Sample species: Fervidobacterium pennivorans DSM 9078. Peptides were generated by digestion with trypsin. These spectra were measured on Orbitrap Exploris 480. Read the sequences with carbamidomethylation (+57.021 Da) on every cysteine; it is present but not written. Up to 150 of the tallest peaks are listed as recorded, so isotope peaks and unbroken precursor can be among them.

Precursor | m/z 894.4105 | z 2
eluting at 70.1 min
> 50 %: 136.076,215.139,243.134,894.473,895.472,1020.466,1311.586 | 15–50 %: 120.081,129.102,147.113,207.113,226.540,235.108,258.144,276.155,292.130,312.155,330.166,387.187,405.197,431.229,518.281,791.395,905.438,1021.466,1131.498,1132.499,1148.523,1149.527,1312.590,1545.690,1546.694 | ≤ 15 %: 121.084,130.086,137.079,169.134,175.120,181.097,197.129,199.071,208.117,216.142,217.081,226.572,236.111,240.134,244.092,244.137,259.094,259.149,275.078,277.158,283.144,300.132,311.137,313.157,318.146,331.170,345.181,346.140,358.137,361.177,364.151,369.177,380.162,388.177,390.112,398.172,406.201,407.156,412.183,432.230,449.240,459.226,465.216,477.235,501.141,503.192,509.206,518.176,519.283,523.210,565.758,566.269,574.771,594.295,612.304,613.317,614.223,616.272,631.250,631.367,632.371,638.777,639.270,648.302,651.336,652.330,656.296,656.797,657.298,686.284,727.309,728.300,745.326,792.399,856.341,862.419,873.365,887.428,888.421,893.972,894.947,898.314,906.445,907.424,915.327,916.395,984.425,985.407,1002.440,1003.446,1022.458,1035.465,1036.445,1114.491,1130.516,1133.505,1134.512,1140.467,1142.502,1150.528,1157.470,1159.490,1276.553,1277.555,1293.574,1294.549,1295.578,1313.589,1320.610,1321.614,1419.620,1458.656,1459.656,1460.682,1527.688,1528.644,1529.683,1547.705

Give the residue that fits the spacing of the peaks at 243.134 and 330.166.
With a residue mass of 87.032, serine (S) matches the gap of 87.032.

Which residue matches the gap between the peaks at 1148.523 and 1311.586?
Gap of 163.063 observed, consistent with residue mass 163.063 for tyrosine (Y).

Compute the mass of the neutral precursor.
Evaluating 2 × (m/z − 1.00728) gives 1786.806 Da.

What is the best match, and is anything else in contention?
1. LESFYQDNCLLEQ(deam)K 0.99

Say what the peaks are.
m/z 147.113: y1
m/z 276.155: y2
m/z 405.197: y3
m/z 518.281: y4
m/z 631.367: y5
m/z 791.395: y6
m/z 905.438: y7
m/z 1020.466: y8
m/z 1148.523: y9
m/z 574.771: y9++
m/z 1311.586: y10
m/z 656.296: y10++
m/z 1458.656: y11
m/z 1545.690: y12
m/z 243.134: b2
m/z 330.166: b3
m/z 477.235: b4
m/z 129.102: y1-H2O
m/z 130.086: y1-NH3
m/z 258.144: y2-H2O
m/z 387.187: y3-H2O
m/z 887.428: y7-H2O
m/z 888.421: y7-NH3
m/z 1130.516: y9-H2O
m/z 1131.498: y9-NH3
m/z 565.758: y9-H2O++
m/z 1293.574: y10-H2O
m/z 1527.688: y12-H2O
m/z 312.155: b3-H2O
m/z 459.226: b4-H2O
m/z 215.139: a2
m/z 449.240: a4
m/z 199.071: ES-H2O internal
m/z 207.113: SF-CO internal
m/z 217.081: ES internal
m/z 235.108: SF internal
m/z 244.092: QD internal
m/z 259.094: EQ(deam) internal
m/z 275.078: NC internal
m/z 283.144: FY-CO internal
m/z 292.130: YQ internal
m/z 311.137: FY internal
m/z 346.140: ESF-H2O internal
m/z 358.137: QDN internal
m/z 364.151: ESF internal
m/z 380.162: SFY-H2O internal
m/z 398.172: SFY internal
m/z 407.156: YQD internal
m/z 503.192: DNCL internal
m/z 120.081: imm(F)
m/z 136.076: imm(Y)
m/z 121.084: imm(F) iso1
m/z 137.079: imm(Y) iso1
m/z 208.117: SF-CO internal iso1
m/z 216.142: a2 iso1
m/z 236.111: SF internal iso1
m/z 244.137: b2 iso1
m/z 259.149: y2-H2O iso1
m/z 277.158: y2 iso1
m/z 313.157: b3-H2O iso1
m/z 331.170: b3 iso1
m/z 406.201: y3 iso1
m/z 519.283: y4 iso1
m/z 632.371: y5 iso1
m/z 656.797: y10++ iso1
m/z 657.298: y10++ iso2
m/z 792.399: y6 iso1
m/z 906.445: y7 iso1
m/z 1021.466: y8 iso1
m/z 1132.499: y9-NH3 iso1
m/z 1133.505: y9-NH3 iso2
m/z 1134.512: y9-NH3 iso3
m/z 1149.527: y9 iso1
m/z 1150.528: y9 iso2
m/z 1312.590: y10 iso1
m/z 1313.589: y10 iso2
m/z 1459.656: y11 iso1
m/z 1546.694: y12 iso1
m/z 1547.705: y12 iso2

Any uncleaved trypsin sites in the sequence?
Zero.

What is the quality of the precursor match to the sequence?
Referenced to the computed m/z of 894.4115, the error is -1.1 ppm.

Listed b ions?
b2, b3 and b4.

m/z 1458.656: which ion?
Peak m/z 1458.656 -> y11: the last 11 residues (FYQDNCLLEQK), charge 1+.